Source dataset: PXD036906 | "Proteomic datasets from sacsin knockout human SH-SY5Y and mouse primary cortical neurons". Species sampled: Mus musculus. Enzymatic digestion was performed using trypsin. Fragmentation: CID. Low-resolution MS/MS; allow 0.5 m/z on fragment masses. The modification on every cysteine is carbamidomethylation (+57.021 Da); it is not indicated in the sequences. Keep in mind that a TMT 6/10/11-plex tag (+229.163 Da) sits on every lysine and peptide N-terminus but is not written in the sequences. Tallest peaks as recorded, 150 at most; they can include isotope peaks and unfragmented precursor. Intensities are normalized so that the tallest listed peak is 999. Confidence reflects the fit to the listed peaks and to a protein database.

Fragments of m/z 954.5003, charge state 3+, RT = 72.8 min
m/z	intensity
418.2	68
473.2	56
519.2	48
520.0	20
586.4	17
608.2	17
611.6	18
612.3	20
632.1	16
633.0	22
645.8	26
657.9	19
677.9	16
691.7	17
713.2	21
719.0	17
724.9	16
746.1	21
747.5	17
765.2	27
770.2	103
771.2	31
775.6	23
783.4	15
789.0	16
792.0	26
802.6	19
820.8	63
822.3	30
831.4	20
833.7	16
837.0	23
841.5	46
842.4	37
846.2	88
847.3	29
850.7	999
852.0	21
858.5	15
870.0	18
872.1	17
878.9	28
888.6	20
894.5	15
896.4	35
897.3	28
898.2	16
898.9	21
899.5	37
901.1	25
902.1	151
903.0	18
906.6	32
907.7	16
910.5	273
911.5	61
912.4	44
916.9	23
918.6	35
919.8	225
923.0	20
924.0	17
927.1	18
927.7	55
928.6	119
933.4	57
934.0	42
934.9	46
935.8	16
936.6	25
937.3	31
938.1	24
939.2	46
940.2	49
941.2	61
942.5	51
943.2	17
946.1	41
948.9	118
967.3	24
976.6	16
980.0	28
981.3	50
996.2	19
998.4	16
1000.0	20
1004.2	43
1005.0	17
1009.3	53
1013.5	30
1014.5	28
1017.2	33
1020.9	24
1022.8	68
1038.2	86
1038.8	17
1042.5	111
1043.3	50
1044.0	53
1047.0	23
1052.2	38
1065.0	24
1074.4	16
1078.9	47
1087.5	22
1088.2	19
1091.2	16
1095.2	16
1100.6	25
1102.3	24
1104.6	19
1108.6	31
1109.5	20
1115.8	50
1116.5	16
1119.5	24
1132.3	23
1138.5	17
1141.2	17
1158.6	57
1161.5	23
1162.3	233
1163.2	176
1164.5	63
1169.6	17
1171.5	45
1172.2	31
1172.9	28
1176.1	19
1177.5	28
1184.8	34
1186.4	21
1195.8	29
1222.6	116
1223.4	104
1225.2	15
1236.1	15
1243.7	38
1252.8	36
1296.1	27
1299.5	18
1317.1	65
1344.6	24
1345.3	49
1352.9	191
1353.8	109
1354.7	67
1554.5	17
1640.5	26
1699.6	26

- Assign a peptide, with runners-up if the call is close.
  ECLGMNLDGNKEPVSLVESGVR
ID confidence: 99%
Competing matches: none

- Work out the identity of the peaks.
  418.2 y_4, 519.2 b_2, 846.2 b_11^2+ or y_8, 850.7 y_14^2+, 910.5 b_12^2+, 928.6 y_9-NH3, 948.9 prec-H2O^3+, 1042.5 y_10, 1043.3 y_10 isotope, 1162.3 b_8, 1163.2 b_8 isotope, 1171.5 y_11, 1172.2 y_20^2+, 1222.6 b_18^2+